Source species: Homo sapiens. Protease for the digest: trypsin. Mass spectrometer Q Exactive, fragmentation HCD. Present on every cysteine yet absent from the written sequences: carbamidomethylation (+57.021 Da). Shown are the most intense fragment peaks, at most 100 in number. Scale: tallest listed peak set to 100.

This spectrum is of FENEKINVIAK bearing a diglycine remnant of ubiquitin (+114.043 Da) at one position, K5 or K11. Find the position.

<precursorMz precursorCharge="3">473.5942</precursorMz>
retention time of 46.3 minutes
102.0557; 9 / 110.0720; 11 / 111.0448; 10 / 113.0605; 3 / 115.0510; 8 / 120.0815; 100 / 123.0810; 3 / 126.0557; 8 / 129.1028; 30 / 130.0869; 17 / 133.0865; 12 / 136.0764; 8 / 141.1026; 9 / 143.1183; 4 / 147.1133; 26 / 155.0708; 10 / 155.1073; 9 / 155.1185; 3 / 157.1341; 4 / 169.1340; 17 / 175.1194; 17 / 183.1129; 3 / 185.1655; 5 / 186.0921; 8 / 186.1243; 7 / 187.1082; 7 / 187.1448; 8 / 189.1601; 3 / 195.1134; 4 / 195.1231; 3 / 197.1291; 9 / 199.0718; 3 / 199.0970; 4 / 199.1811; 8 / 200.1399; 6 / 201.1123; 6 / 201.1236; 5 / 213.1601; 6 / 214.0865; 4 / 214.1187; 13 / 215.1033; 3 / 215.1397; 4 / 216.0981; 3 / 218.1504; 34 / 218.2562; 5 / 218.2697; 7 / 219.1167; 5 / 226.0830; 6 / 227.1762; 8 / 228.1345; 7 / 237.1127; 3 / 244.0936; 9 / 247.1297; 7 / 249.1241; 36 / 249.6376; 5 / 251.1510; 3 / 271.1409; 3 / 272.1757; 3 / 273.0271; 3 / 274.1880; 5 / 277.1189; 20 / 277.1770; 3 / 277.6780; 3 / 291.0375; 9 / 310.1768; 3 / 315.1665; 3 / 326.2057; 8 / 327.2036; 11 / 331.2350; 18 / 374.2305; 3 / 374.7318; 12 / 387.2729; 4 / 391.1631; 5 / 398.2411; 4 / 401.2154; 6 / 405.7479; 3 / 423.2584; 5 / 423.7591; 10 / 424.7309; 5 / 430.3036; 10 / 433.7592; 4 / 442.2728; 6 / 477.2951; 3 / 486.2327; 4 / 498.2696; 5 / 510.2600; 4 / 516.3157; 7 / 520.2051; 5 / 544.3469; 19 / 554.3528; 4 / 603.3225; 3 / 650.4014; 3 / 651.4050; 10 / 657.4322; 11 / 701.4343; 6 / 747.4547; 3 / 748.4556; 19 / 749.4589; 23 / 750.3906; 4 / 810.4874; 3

The modified site is K5, giving FENEK[GG]INVIAK. y1 at 147.1133, y2 at 218.1504 and y3 at 331.2350 will fit K5 but will not fit K11.

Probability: 99%
Explained peaks: 120.0815: imm. F, 249.1241: a2, 218.1504: y2, 129.1028: y1-H2O, 147.1133: y1, 277.1189: b2, 544.3469: y5, 331.2350: y3, 130.0869: y1-NH3, 327.2036: int INV, 657.4322: y6, 430.3036: y4, 102.0557: imm. E, 200.1399: y2-H2O, 391.1631: b3, 520.2051: b4, 201.1236: y2-NH3, 486.2327: b7-H2O++, 398.2411: int NVIA